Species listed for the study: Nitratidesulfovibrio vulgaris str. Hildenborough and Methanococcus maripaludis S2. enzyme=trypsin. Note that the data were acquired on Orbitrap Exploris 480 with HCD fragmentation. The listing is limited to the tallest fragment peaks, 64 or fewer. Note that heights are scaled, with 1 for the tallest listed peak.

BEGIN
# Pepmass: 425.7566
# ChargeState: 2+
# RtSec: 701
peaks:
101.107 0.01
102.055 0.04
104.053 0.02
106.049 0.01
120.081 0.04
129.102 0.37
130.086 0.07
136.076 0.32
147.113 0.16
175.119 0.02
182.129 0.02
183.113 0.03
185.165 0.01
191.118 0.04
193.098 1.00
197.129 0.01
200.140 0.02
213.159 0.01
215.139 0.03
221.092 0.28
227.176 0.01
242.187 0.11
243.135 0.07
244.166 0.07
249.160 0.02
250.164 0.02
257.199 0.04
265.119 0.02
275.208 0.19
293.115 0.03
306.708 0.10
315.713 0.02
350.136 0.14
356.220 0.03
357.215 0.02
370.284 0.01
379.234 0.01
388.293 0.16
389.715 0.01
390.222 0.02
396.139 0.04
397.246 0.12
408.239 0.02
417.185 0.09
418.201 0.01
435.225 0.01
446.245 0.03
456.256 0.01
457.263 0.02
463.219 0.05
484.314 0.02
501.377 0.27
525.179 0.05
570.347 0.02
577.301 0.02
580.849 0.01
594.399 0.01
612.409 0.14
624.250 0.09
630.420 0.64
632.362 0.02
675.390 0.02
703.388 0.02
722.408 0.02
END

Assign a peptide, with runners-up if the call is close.
GYEIIKK
Probability correct: 0.99

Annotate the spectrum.
147.113: y1
275.208: y2
388.293: y3
501.377: y4
630.420: y5
315.713: y5(2+)
397.246: y6(2+)
221.092: b2
350.136: b3
463.219: b4
129.102: y1-H2O
130.086: y1-NH3
257.199: y2-H2O
370.284: y3-H2O
612.409: y5-H2O
306.708: y5-H2O(2+)
193.098: a2
435.225: a4
215.139: EI-CO internal
227.176: II internal
242.187: IK internal
243.135: EI internal
265.119: YE-CO internal
293.115: YE internal
356.220: EII internal
484.314: EIIK internal
101.107: immonium K
102.055: immonium E
136.076: immonium Y